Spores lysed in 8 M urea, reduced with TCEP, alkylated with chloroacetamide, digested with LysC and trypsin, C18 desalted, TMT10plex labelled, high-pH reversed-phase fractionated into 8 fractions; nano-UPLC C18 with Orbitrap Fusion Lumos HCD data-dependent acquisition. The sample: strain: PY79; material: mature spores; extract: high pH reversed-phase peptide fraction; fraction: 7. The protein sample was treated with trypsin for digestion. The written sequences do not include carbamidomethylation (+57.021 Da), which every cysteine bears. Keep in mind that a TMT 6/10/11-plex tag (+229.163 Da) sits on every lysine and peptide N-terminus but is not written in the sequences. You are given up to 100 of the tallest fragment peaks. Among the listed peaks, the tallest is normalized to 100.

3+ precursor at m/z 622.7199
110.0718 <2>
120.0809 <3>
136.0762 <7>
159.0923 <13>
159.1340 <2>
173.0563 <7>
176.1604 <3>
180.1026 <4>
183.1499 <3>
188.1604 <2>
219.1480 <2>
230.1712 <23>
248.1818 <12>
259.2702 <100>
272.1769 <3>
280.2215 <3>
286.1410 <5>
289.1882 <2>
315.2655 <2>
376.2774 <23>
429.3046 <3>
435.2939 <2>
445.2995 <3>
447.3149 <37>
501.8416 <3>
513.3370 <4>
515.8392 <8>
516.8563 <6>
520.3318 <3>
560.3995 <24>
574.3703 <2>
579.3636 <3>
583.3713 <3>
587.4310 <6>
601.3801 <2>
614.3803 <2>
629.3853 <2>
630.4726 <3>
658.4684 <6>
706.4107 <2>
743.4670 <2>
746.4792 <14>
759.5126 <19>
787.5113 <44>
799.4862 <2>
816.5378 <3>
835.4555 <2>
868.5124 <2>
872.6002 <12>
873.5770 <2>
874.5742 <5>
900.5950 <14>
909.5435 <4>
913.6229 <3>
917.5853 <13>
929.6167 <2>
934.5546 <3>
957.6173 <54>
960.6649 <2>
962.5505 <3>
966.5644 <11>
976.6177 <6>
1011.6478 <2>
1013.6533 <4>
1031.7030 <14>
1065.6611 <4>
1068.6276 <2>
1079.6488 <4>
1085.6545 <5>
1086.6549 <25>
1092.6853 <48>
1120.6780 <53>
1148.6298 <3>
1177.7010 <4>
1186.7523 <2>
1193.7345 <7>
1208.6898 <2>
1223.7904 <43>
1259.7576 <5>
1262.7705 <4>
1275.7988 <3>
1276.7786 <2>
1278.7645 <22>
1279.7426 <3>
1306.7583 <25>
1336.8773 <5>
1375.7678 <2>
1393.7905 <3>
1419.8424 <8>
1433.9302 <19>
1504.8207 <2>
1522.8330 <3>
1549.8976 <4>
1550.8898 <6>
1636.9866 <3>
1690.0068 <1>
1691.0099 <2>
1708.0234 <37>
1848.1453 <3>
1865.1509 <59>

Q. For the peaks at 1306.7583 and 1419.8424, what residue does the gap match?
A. Gap 113.0841: leucine or isoleucine (L/I), residue mass 113.0841.

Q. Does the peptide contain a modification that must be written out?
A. No, none to report.

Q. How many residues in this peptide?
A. It has 10 residues.

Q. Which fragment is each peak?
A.
y1: 376.2774
y2: 447.3149
y3: 560.3995
y4: 746.4792
y5: 909.5435
y6: 966.5644
y7: 1079.6488
y8: 1208.6898
b1: 587.4310
b2: 658.4684
b3: 787.5113
b4: 900.5950
b5: 957.6173
b6: 1120.6780
b7: 1306.7583
b8: 1419.8424
y2-18: 429.3046
a2: 630.4726
a3: 759.5126
a4: 872.6002
a5: 929.6167
a6: 1092.6853
a7: 1278.7645
imm(Y): 136.0762
imm(W): 159.0923
whole tag: 230.1712

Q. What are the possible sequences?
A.
  KAEIGYWIAK - confident, 99%
Likely interfering peptide: GKTATIYM[Oxidation]TFENSKEWGSK/5 at m/z 622.95, with y3 520.3318, y4 706.4107, b4 816.5378, y5 835.4555, b5 917.5853, b7 1193.7345, y7 1279.7426, y8 1393.7905, y9 1522.8330